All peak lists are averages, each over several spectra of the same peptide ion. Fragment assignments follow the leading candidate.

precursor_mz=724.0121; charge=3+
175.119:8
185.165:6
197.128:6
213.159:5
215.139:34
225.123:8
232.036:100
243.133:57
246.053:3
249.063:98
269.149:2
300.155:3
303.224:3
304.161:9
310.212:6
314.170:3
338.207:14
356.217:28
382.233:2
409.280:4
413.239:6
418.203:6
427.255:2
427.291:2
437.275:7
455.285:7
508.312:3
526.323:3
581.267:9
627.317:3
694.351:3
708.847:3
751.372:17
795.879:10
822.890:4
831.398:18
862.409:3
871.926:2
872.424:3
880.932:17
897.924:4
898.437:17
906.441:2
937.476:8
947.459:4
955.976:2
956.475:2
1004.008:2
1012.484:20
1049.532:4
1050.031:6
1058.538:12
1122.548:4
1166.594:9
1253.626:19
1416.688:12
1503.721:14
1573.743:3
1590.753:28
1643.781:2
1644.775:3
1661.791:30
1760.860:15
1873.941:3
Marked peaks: 175.119: y1 +R; 304.161: y2 +E; 418.203: y3 +N; 581.267: y4 +Y; 694.351: y5 +L; 751.372: y6 +G; 898.437: y7 +F; 1012.484: y8 +N; 243.133: b2 +EL; 356.217: b3 +I; 455.285: b4 +V; 526.323: b5 +A; 225.123: b2-18; 338.207: b3-18; 437.275: b4-18; 508.312: b5-18; 215.139: a2; 427.291: a4
Possible peptides: {"ELIVASSY(+79.97)SKNFGLYNER": "70%", "ELIVAS(+79.97)SYSKNFGLYNER": "10%", "ELIVASS(+79.97)YSKNFGLYNER": "10%", "ELIVASSYS(+79.97)KNFGLYNER": "5%"}
Protein match: Aspartate aminotransferase (aspC, P00509)
Protein's organism: Escherichia coli

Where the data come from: The sample comes from Escherichia coli. Tandem mass spectra were obtained by HCD.